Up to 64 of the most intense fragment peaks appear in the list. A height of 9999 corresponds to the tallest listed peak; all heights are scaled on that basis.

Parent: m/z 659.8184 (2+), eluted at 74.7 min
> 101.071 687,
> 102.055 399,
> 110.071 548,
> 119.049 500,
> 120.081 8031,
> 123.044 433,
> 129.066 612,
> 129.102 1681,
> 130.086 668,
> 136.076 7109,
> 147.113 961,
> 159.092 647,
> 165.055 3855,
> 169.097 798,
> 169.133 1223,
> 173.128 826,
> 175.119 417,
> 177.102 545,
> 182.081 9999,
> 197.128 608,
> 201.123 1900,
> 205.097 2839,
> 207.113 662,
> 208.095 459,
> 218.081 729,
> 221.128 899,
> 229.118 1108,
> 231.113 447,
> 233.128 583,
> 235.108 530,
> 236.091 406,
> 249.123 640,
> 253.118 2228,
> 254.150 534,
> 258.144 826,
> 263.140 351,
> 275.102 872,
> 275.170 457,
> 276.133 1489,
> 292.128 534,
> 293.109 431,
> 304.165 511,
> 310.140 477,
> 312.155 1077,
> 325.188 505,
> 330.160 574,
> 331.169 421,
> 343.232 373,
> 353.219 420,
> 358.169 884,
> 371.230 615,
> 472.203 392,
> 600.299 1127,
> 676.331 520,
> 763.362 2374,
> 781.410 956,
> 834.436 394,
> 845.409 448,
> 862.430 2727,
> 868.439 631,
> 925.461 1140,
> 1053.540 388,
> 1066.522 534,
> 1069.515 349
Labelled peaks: 182.081 = y1 +Y, 253.118 = y2 +A, 310.140 = y3 +G, 358.169 = b3 +KND, 600.299 = b5 +LE, 763.362 = b6 +Y, 862.430 = b7 +V, 1066.522 = b9 +FG, 235.108 = y2-H2O, 292.128 = y3-H2O, 845.409 = b7-NH3, 834.436 = a7, 101.071 = internal GA-CO, 129.066 = internal GA, 177.102 = internal FG-CO, 201.123 = internal DL-CO, 205.097 = internal FG, 229.118 = internal DL, 263.140 = internal YV, 276.133 = internal FGA, 304.165 = internal VFG, 472.203 = internal NDLE, 102.055 = immonium E, 120.081 = immonium F, 136.076 = immonium Y
Proposed peptide: KNDLEYVFGAY (prob. 0.99)
Mods: none
Chemical formula: C62H87N13O19
Mass error: -1.4 ppm
Intensity explained: 62%
Bond coverage: 7 of 10
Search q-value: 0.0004
Measured neutral mass: 1317.622 Da
Order taken from the database: K1-D3, L4-E5

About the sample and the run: Organism: Drosophila melanogaster. The peptides result from digestion with trypsin. Which instrument and fragmentation? Q Exactive and HCD.